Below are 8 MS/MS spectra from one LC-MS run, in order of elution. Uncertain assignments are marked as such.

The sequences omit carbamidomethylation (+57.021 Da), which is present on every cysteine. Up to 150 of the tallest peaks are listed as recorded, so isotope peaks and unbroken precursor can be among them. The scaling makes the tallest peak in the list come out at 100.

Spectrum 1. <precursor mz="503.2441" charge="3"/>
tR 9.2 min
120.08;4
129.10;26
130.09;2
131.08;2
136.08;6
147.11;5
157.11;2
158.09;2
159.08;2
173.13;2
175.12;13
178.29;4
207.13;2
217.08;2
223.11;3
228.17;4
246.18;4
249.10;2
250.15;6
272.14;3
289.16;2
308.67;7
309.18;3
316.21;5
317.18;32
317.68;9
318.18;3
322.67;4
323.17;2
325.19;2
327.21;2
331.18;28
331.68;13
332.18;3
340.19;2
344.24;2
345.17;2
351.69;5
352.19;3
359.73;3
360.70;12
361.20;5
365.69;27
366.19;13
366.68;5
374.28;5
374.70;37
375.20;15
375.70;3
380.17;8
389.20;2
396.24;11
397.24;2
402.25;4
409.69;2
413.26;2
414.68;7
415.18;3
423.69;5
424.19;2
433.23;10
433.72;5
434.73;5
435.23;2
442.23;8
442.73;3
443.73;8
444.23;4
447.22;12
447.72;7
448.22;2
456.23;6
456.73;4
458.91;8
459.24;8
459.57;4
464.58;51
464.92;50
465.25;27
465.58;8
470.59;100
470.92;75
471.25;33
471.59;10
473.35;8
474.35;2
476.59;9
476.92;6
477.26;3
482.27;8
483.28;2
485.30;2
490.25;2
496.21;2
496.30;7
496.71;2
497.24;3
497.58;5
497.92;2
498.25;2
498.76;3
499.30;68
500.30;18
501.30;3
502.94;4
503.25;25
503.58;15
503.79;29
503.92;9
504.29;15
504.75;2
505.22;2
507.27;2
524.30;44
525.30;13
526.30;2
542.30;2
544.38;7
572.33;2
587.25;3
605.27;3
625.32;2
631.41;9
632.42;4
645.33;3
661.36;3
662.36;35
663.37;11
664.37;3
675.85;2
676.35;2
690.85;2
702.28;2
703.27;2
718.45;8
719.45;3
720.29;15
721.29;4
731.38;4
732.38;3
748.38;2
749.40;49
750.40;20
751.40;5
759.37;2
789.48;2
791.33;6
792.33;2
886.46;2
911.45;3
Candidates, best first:
1. RVAS[Phospho]QHSYPLNR (prob. 0.95)
Mods: phosphorylation on S4
Chemical formula: C61H99N22O21P
Calculated mass: 1506.7093 Da
Species: Mus musculus
Order taken from the database: R1-A3, S4-Q5
Peak identities:
120.08  b2-NH3++
136.08  imm(Y)
157.11  y1-H2O
158.09  y1-NH3
175.12  y1
250.15  y4++
272.14  y2-NH3
289.16  y2
325.19  internal PLN
327.21  b3
331.18  b6-H3PO4++
331.68  b6-H3PO4++ isotope
332.18  b6-H3PO4++ 2nd isotope
374.70  b7-H3PO4++
375.20  b7-H3PO4++ isotope
375.70  b7-H3PO4++ 2nd isotope
380.17  b6++
396.24  b4-H3PO4
397.24  b4-H3PO4 isotope
402.25  y3
414.68  b7-H2O++
415.18  b7-H2O++ isotope
423.69  b7++
424.19  b7++ isotope
434.73  y7-H2O++
435.23  y7-H2O++ isotope
443.73  y7++
444.23  y7++ isotope
456.23  b8-H3PO4++
456.73  b8-H3PO4++ isotope
470.59  precursor-H3PO4+++
470.92  precursor-H3PO4+++ isotope
471.25  precursor-H3PO4+++ 2nd isotope
471.59  precursor-H3PO4+++ 3rd isotope
482.27  y4-NH3
483.28  y4-NH3 isotope
496.21  b8-H2O++
496.71  b8-H2O++ isotope
497.24  precursor-H2O+++
498.76  y8-H2O++
499.30  y4
500.30  y4 isotope
501.30  y4 2nd isotope
503.25  precursor+++
503.58  precursor+++ isotope
503.92  precursor+++ 2nd isotope
505.22  b8++
524.30  b5-H3PO4
525.30  b5-H3PO4 isotope
526.30  b5-H3PO4 2nd isotope
645.33  y5-NH3
661.36  b6-H3PO4
662.36  y5
663.37  y5 isotope
664.37  y5 2nd isotope
731.38  y6-H2O
732.38  y6-H2O isotope
748.38  b7-H3PO4
749.40  y6
750.40  y6 isotope
751.40  y6 2nd isotope
886.46  y7
911.45  b8-H3PO4

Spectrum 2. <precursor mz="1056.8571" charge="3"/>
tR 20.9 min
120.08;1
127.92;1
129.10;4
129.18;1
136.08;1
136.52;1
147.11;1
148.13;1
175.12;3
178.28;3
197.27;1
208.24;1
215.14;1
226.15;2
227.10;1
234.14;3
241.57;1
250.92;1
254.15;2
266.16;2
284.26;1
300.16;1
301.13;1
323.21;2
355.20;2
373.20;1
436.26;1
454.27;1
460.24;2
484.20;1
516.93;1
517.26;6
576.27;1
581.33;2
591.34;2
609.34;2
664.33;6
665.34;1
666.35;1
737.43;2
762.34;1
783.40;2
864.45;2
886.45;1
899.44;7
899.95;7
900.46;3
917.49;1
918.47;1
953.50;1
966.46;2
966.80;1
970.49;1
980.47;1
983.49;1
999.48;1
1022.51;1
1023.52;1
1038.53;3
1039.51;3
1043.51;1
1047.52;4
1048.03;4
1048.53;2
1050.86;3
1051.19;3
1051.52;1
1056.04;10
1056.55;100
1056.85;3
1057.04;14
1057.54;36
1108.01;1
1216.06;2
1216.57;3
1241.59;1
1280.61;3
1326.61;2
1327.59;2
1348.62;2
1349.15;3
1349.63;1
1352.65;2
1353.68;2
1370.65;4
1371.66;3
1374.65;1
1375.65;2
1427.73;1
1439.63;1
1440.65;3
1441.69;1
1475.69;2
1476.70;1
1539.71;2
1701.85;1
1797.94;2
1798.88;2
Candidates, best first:
1. GTITVHKTDSSNEPPKTFTFDTVFGPESK at M+1 (prob. 0.99)
Mods: none
Chemical formula: C141H215N35O48
Calculated mass: 3166.5459 Da
Species: Mus musculus
Order taken from the database: G1-T4, T8-D9, S10-N12, P14-K16, F18-D21, T22-V23, P26-E27
Peak identities:
120.08  imm(F)
129.10  y1-H2O
147.11  y1
215.14  internal TI
226.15  internal PK
227.10  internal EP
234.14  y2
254.15  b3-H2O
266.16  internal HK
323.21  internal PPK
355.20  b4-H2O
373.20  b4
454.27  b5-H2O
460.24  y4
517.26  y5
591.34  b6-H2O
609.34  b6
664.33  y6
665.34  y6 isotope
737.43  b7
864.45  y8
899.44  y16++
953.50  b9
1022.51  b10-H2O
1050.86  precursor-NH3+++
1051.19  precursor-NH3+++ isotope
1051.52  precursor-NH3+++ 2nd isotope
1108.01  y20++
1216.06  y22++
1216.57  y22++ isotope
1241.59  b12
1348.62  y24++
1352.65  b13-H2O
1370.65  b13
1371.66  b13 isotope
1374.65  y12
1375.65  y12 isotope
1475.69  y13
1476.70  y13 isotope
1797.94  y16

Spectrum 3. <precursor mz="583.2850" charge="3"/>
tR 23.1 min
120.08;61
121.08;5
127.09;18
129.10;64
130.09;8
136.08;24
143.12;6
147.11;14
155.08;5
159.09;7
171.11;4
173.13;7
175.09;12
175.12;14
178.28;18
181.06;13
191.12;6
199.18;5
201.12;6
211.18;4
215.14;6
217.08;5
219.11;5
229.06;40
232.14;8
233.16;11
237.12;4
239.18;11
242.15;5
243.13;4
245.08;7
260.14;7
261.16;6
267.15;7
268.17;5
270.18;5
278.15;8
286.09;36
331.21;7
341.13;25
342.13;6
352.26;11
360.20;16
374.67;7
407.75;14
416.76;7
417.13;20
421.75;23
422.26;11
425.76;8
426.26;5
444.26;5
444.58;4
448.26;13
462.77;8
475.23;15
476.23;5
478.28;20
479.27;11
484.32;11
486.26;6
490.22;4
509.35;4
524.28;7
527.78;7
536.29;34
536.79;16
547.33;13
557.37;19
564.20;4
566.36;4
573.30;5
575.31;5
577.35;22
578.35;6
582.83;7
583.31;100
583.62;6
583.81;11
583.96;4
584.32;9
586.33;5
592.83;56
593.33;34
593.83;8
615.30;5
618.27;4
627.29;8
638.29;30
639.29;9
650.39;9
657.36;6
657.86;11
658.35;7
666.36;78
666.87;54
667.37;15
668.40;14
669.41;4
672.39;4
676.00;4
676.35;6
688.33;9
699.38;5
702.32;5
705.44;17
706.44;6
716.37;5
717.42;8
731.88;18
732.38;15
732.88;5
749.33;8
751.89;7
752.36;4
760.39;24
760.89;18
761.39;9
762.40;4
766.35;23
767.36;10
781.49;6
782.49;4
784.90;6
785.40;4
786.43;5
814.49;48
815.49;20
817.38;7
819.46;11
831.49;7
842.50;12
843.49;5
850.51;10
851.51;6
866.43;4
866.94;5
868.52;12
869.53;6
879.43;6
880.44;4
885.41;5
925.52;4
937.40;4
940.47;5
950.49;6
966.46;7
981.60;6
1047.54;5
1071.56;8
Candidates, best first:
1. MN[Ammonia-loss]GMFLNDHKVFVGR (prob. 0.75)
Peak identities:
120.08  imm(F)
121.08  imm(F) isotope
175.12  y1
229.06  b2
232.14  y2
233.16  internal FL-CO
261.16  internal FL
286.09  b3
331.21  y3
417.13  b4
421.75  y7++
422.26  y7++ isotope
478.28  y4
479.27  y8++
527.78  y9-NH3++
536.29  y9++
536.79  y9++ isotope
564.20  b5
577.35  y5
578.35  y5 isotope
592.83  y10++
593.33  y10++ isotope
593.83  y10++ 2nd isotope
657.36  y11-H2O++
657.86  y11-NH3++
658.35  y11-NH3++ isotope
666.36  y11++
666.87  y11++ isotope
667.37  y11++ 2nd isotope
705.44  y6
706.44  y6 isotope
731.88  y12++
732.38  y12++ isotope
751.89  y13-NH3++
760.39  y13++
760.89  y13++ isotope
761.39  y13++ 2nd isotope
842.50  y7
1071.56  y9

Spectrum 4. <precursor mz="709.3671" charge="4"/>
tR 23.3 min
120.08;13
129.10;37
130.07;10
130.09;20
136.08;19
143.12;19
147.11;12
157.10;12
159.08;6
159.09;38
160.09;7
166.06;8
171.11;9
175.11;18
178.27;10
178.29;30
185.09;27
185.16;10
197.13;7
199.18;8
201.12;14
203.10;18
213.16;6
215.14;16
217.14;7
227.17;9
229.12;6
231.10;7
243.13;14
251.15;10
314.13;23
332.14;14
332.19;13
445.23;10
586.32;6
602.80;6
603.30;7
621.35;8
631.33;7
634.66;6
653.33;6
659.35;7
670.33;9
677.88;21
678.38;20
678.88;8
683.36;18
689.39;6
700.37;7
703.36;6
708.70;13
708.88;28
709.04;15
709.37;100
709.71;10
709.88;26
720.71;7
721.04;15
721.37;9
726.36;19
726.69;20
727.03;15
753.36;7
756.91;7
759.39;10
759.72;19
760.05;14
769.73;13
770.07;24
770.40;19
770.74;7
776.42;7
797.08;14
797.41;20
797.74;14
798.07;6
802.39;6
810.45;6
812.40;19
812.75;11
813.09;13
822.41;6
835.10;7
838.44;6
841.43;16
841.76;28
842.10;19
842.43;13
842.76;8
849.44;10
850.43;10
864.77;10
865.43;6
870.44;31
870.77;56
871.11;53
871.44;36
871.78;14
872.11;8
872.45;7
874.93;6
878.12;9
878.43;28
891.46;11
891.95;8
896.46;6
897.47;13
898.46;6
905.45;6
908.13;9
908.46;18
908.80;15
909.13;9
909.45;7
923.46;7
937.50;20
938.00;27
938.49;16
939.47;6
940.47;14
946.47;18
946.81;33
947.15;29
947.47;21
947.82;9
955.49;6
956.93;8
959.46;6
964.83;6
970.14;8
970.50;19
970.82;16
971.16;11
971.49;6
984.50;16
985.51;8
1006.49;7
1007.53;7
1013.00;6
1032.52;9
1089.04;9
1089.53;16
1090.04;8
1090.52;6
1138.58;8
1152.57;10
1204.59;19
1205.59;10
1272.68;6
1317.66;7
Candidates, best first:
1. TTEILVANDKACSLLGYSSHDLIGQK at M+1 (prob. 0.99)
Mods: only the fixed ones
Chemical formula: C122H201N33O42S
Calculated mass: 2832.4328 Da
Species: Mus musculus
Order taken from the database: A7-K10, A11-L14, G16-Y17, H20-I23, G24-Q25
Peak identities:
129.10  y1-H2O
130.09  y1-NH3
136.08  imm(Y)
147.11  y1
175.11  a2
185.09  b2-H2O
203.10  b2
314.13  b3-H2O
332.14  b3
332.19  y3
445.23  b4
602.80  y11++
603.30  y11++ isotope
659.35  y12++
726.36  y20+++
726.69  y20+++ isotope
727.03  y20+++ 2nd isotope
759.39  y21+++
759.72  y21+++ isotope
760.05  y21+++ 2nd isotope
797.08  y22+++
797.41  y22+++ isotope
797.74  y22+++ 2nd isotope
798.07  y22+++ 3rd isotope
810.45  y7
874.93  y16++
897.47  y8
939.47  b9-H2O
940.47  b9-NH3
984.50  y9
985.51  y9 isotope
1089.04  y20++
1089.53  y20++ isotope
1090.04  y20++ 2nd isotope
1138.58  y21++
1204.59  y11
1205.59  y11 isotope

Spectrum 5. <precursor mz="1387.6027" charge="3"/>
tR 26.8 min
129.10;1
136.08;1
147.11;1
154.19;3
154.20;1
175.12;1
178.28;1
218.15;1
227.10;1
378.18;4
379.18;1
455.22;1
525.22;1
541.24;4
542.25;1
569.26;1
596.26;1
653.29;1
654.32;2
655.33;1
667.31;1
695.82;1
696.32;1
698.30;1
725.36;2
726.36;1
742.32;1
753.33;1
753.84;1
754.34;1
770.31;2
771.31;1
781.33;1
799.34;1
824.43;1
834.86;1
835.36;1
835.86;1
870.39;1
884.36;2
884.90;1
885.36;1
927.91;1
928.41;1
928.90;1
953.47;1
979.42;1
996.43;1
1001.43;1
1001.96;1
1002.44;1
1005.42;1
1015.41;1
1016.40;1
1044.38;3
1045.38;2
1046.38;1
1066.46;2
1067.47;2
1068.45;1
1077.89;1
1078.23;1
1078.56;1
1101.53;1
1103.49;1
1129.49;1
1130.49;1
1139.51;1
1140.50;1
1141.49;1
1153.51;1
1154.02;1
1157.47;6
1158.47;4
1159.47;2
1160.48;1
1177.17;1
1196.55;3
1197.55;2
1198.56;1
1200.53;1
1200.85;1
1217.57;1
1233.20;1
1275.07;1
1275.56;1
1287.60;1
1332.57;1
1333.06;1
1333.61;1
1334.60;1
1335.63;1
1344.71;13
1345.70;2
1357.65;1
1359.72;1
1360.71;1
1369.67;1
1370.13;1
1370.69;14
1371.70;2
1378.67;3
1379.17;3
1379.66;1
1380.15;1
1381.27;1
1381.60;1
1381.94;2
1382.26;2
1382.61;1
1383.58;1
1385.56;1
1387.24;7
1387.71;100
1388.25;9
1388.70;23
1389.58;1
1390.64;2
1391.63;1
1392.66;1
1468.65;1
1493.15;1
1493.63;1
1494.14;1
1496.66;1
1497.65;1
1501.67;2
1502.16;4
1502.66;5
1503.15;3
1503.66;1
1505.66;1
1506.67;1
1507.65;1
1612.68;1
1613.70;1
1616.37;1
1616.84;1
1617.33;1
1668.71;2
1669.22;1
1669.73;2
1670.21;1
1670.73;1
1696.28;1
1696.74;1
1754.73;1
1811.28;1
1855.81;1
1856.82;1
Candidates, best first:
1. VSMEDAHNCIPELDNETAMFSVYDGHGGEEVALYCAK at M+2 (prob. 0.85)
2. VSMEDAHNCIPELDN[Deamidated]ETAMFSVYDGHGGEEVALYCAK at M+1 (prob. 0.15)
Mods: only the fixed ones
Chemical formula: C176H264N46O63S4
Calculated mass: 4157.7751 Da
Species: Mus musculus
Order taken from the database: V1-H7, P11-E12, D14-M19, S21-V22, G27-E29
Peak identities (best match):
129.10  y1-H2O
136.08  imm(Y)
147.11  y1
218.15  y2
378.18  y3
379.18  y3 isotope
525.22  internal HNCI
541.24  y4
542.25  y4 isotope
569.26  internal PELDN
654.32  y5
655.33  y5 isotope
667.31  y12++
695.82  y13++
696.32  y13++ isotope
698.30  internal PELDNE
725.36  y6
726.36  y6 isotope
742.32  a7
753.33  y14++
770.31  b7
771.31  b7 isotope
824.43  y7
834.86  y15++
835.36  y15++ isotope
835.86  y15++ 2nd isotope
884.36  b8
927.91  y17++
928.41  y17++ isotope
953.47  y8
1001.43  y18++
1005.42  b18-NH3++
1044.38  b9
1045.38  b9 isotope
1046.38  b9 2nd isotope
1157.47  b10
1158.47  b10 isotope
1159.47  b10 2nd isotope
1160.48  b10 3rd isotope
1196.55  y11
1197.55  y11 isotope
1198.56  y11 2nd isotope
1333.61  y12
1334.60  y12 isotope
1381.27  precursor-NH3+++
1381.60  precursor-NH3+++ isotope
1381.94  precursor-NH3+++ 2nd isotope
1383.58  b12
1390.64  y13
1391.63  y13 isotope
1468.65  a13
1493.15  y27-NH3++
1496.66  b13
1501.67  y27++
1502.16  y27++ isotope
1502.66  y27++ 2nd isotope
1503.15  y27++ 3rd isotope
1505.66  y14
1506.67  y14 isotope
1668.71  y15
1754.73  y31-H2O++

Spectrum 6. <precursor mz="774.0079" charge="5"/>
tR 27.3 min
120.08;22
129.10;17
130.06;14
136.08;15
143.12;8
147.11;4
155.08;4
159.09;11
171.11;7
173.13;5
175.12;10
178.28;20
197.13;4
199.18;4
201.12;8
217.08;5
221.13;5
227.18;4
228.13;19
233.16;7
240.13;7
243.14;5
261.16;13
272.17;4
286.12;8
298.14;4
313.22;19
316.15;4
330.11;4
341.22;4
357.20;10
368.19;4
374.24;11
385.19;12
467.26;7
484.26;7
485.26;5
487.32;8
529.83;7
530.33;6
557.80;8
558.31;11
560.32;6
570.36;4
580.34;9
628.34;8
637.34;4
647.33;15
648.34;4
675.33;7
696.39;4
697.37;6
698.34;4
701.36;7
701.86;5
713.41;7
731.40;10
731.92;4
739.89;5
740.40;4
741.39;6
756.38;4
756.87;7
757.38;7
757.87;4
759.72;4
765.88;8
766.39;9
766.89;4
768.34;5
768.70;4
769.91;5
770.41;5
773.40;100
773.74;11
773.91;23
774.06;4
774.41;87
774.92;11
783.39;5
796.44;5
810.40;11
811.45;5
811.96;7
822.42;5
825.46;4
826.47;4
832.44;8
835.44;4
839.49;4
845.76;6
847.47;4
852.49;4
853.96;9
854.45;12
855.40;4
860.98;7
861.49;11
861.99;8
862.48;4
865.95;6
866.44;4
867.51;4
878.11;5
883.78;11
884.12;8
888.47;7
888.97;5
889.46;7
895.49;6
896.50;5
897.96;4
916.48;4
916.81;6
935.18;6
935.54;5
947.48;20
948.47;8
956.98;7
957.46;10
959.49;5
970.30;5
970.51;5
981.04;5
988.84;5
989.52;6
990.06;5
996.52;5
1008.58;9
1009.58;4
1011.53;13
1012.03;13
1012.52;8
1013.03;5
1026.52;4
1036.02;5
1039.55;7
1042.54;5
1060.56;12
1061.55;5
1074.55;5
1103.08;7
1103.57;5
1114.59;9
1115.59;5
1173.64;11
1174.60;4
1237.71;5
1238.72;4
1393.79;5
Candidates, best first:
1. SREPQVKPQLDLSIDSLDLSLEEGTPCSVASKLPR at M+1 (prob. 0.90)
Mods: only the fixed ones
Chemical formula: C165H278N46O58S
Calculated mass: 3863.9939 Da
Species: Mus musculus
Order taken from the database: S1-V6, P8-L12, S16-D18, E23-T25, P26-L33
Peak identities:
175.12  y1
272.17  y2
557.80  y10++
558.31  y10++ isotope
696.39  b12++
697.37  b6
701.36  y13++
701.86  y13++ isotope
731.40  b13-NH3++
739.89  b13++
740.40  b13++ isotope
741.39  b20+++
756.87  y14-H2O++
757.38  y14-H2O++ isotope
765.88  y14++
766.39  y14++ isotope
766.89  y14++ 2nd isotope
796.44  b14++
822.42  y15++
825.46  b7
826.47  b7 isotope
839.49  y8-H2O
853.96  b15++
854.45  b15++ isotope
865.95  y16++
888.47  b16-H2O++
888.97  b16-H2O++ isotope
889.46  b16-H2O++ 2nd isotope
1011.53  b18++
1012.03  b18++ isotope
1103.08  b20-NH3++
1114.59  y10
1115.59  y10 isotope

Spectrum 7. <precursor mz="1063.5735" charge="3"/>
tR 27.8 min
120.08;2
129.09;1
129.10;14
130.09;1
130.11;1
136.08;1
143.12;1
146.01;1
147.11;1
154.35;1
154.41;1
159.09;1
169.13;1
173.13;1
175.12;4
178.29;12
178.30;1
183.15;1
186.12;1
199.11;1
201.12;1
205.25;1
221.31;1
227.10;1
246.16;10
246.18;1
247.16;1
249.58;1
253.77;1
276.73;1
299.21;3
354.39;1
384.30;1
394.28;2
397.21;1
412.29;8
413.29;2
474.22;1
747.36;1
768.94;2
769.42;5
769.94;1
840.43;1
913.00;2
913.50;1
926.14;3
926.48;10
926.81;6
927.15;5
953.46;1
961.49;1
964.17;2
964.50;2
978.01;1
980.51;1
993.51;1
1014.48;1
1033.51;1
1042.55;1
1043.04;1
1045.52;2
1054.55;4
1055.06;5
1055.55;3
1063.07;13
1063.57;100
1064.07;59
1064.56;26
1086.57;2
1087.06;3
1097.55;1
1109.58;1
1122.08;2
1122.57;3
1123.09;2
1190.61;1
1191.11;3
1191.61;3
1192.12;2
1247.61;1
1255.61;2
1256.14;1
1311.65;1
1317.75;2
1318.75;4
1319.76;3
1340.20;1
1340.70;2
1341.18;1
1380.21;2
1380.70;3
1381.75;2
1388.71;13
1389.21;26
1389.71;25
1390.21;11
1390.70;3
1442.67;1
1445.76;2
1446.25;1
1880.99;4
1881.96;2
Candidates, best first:
1. GLKIPGLEHASMEGPIANLSALGTEELRQR at M+1 (prob. 0.90)
Mods: none
Chemical formula: C137H231N41O44S
Calculated mass: 3186.6819 Da
Species: Mus musculus
Order taken from the database: G1-K3, L7-E8, M12-E13, G14-Q29
Peak identities:
143.12  a2
175.12  y1
299.21  b3
384.30  a4
394.28  b4-H2O
397.21  internal PGLE
412.29  b4
413.29  b4 isotope
913.00  y17++
913.50  y17++ isotope
1043.04  y19++
1086.57  y20++
1122.08  y21++
1190.61  y22++
1191.11  y22++ isotope
1191.61  y22++ 2nd isotope
1192.12  y22++ 3rd isotope
1311.65  y24++
1340.20  y25++
1340.70  y25++ isotope
1380.21  y26-NH3++
1388.71  y26++
1389.21  y26++ isotope
1389.71  y26++ 2nd isotope
1390.21  y26++ 3rd isotope

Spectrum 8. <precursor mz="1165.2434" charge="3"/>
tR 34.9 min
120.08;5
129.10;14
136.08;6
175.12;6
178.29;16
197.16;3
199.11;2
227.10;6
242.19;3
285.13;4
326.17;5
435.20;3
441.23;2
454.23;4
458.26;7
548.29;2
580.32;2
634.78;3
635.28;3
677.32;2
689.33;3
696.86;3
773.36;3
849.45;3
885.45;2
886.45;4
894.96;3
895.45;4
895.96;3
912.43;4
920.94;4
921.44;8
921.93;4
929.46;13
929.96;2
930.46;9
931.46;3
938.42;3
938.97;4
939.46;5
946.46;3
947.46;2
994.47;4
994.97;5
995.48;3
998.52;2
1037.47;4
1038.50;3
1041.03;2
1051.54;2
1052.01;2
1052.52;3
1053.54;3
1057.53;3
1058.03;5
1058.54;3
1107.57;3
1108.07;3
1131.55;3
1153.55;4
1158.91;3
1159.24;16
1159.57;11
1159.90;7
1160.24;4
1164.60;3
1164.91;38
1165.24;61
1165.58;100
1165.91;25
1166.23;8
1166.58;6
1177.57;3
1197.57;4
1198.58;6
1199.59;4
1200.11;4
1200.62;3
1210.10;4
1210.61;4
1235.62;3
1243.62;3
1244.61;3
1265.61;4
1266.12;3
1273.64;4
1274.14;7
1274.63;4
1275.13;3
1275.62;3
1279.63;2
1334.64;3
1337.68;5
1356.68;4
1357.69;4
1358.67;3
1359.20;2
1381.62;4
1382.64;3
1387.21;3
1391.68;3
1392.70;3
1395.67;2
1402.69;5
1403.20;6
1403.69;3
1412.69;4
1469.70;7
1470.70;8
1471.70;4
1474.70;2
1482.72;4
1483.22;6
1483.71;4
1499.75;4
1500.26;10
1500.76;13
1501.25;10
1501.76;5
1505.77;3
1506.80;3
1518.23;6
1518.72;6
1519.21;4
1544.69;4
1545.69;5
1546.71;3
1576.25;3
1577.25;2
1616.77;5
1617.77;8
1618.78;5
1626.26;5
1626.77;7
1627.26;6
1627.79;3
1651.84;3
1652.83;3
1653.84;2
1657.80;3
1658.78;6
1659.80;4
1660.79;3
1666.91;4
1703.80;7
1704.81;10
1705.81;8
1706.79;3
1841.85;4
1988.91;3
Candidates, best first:
1. KLTDACSGLQGFLIFHSFGGGTGSGFTSLLMER at M+2 (prob. 0.95)
Mods: only the fixed ones
Chemical formula: C155H239N41O47S2
Calculated mass: 3490.7013 Da
Species: Mus musculus
Order taken from the database: K1-L2, T3-D4, A5-C6, G8-L9, Q10-G11, G20-T22, G23-S24, G25-F26, T27-L29, M31-E32
Peak identities:
120.08  imm(F)
175.12  y1
242.19  b2
435.20  y3
441.23  b4-NH3
458.26  b4
548.29  y4
689.33  b6
849.45  y7
886.45  b16-NH3++
894.96  b16++
895.45  b16++ isotope
895.96  b16++ 2nd isotope
912.43  y18-NH3++
920.94  y18++
929.46  b9-NH3
930.46  b9-NH3 isotope
946.46  b9
947.46  b9 isotope
994.47  y19++
994.97  y19++ isotope
1053.54  y9
1107.57  y21++
1108.07  y21++ isotope
1131.55  b11
1158.91  precursor-NH3+++
1159.24  precursor-NH3+++ isotope
1159.57  precursor-NH3+++ 2nd isotope
1159.90  precursor-NH3+++ 3rd isotope
1197.57  y11
1198.58  y11 isotope
1199.59  y11 2nd isotope
1273.64  y24++
1274.14  y24++ isotope
1358.67  y26++
1391.68  b13
1392.70  b13 isotope
1395.67  y14-NH3
1412.69  y14
1469.70  y15
1470.70  y15 isotope
1471.70  y15 2nd isotope
1616.77  y16
1617.77  y16 isotope
1618.78  y16 2nd isotope
1651.84  b15
1652.83  b15 isotope
1653.84  b15 2nd isotope
1703.80  y17
1704.81  y17 isotope
1705.81  y17 2nd isotope

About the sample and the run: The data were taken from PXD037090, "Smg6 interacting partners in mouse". The sample analysed here came from Mus musculus. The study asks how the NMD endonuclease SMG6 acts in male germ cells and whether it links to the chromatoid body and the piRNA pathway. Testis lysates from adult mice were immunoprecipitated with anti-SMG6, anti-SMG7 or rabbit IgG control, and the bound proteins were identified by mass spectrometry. The sample: material: chromatoid body from testis; genotype: control (Smg6 floxed, Ngn3-Cre negative); extract: DDX4 immunoprecipitation (chromatoid body isolation). The peptides result from digestion with trypsin. The fragmentation method was HCD, and the measurements were made on LTQ Orbitrap Elite.